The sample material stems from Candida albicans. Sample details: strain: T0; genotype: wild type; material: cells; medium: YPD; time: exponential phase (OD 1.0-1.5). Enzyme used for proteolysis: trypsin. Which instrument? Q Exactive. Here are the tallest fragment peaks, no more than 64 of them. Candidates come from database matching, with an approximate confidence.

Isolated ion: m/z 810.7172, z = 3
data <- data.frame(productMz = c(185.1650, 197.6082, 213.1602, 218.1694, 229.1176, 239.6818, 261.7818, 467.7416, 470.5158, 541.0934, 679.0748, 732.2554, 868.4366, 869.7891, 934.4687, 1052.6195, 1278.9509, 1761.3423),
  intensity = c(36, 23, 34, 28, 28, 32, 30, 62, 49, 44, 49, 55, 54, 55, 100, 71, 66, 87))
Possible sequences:
* VLFDDLVEYEDGTPATTSQMAK (prob. 60%)
Precursor neutral mass: 2429.130 Da
Ion assignments: 185.1650 is a2, 213.1602 is b2, 467.7416 is y9²⁺, 934.4687 is y9